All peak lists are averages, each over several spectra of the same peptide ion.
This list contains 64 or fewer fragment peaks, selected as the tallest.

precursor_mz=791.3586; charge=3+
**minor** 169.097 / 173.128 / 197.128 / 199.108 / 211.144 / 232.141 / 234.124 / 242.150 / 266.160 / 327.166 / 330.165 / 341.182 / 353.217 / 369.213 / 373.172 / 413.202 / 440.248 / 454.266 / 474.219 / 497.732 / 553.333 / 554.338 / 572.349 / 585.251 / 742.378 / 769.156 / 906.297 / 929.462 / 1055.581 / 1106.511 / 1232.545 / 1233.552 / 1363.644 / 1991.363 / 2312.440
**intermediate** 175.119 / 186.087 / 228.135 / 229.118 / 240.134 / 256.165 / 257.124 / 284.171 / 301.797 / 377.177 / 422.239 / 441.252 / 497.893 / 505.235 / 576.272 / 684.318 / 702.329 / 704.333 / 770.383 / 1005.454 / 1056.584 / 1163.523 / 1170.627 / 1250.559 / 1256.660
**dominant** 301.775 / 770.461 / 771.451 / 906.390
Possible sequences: {"VETTDGVVQLS(ph)GTVDSQAQSDR": 0.50, "VETT(ph)DGVVQLSGTVDSQAQSDR": 0.45}
Protein match: Osmotically-inducible protein Y (osmY, P0AFH8)
Protein's organism: Escherichia coli
Peak annotations (top candidate): 175.119 [y1]; 377.177 [y3]; 505.235 [y4]; 576.272 [y5]; 704.333 [y6]; 906.390 [y8]; 1005.454 [y9]; 1106.511 [y10]; 1163.523 [y11]; 229.118 [b2]; 330.165 [b3]; 702.329 [b7]; 929.462 [b9]; 1232.545 [y12-H3PO4]; 413.202 [b4-H2O]; 585.251 [b6-H2O]; 684.318 [b7-H2O]; 256.165 [internal GVV]; 373.172 [internal TDGV]; 1233.552 [y12-H3PO4+i]

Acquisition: The sample was obtained from Escherichia coli. Precursors were fragmented using HCD.